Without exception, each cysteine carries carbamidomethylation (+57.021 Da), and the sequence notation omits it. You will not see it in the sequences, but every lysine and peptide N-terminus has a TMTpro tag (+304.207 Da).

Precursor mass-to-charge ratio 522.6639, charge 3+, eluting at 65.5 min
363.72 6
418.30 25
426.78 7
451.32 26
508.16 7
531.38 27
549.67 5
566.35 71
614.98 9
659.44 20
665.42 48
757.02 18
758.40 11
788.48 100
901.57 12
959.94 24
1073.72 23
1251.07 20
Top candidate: LIQEIVDK 99%
Modified residues: only the fixed ones
Chemical formula: C59[13C]14H126N12[15N]4O20
Error: +0.8 ppm
Explained intensity: 72%
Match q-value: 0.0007
Protein match: Fragile X messenger ribonucleoprotein 1 (FMR1, Q06787)
Protein's organism: Homo sapiens
Precursor neutral mass: 1564.970 Da
Stretches of unproven order: none
Annotated peaks: {"b(1)": 418.30, "y(1)": 451.32, "b(2)": 531.38, "y(2)": 566.35, "b(3)": 659.44, "y(3)": 665.42, "b(4)": 788.48, "b(5)": 901.57}

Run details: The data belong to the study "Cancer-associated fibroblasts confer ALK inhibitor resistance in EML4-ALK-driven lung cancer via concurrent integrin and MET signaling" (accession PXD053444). Species: Homo sapiens. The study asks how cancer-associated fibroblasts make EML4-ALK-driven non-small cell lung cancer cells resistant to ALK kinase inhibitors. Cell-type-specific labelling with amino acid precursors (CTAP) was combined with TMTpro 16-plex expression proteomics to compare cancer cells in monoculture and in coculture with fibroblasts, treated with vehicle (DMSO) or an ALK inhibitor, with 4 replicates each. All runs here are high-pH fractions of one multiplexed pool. Sample conditions: run type: fraction series; extract: whole proteome (no phospho-enrichment); tmt channels: vehicle (DMSO) or ALK inhibitor (AL1), monoculture or coculture with fibroblasts, 4 replicates each; fraction: 17. Enzyme used for proteolysis: trypsin. The measurements were made on Q Exactive.